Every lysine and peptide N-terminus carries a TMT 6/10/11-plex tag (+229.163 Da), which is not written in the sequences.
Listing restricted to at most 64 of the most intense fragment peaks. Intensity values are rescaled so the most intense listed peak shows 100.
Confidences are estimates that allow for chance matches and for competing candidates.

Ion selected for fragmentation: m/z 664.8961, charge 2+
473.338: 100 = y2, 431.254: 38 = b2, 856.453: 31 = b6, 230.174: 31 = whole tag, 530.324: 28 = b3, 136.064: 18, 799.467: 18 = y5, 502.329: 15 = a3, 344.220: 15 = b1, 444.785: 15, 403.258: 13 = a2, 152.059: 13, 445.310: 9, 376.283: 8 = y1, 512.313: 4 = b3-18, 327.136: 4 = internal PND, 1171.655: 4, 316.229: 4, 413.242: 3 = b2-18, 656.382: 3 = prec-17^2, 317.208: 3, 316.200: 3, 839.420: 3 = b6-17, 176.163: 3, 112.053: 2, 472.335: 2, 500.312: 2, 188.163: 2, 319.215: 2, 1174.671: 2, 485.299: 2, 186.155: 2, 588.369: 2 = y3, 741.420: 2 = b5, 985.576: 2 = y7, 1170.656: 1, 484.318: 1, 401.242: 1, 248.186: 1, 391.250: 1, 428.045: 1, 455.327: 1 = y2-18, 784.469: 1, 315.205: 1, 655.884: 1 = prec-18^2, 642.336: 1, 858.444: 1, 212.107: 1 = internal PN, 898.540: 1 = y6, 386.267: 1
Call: NSVPNDPK [90%]
Molecular formula: C52[13C]8H99N13[15N]2O18; Theoretical neutral mass: 1327.7502 Da; Bonds covered: 6 of 7; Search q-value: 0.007; Observed mass: 1327.778 Da; Order not shown by the fragments: P4-N5

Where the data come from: Enzyme: trypsin. Spectra were acquired by HCD fragmentation.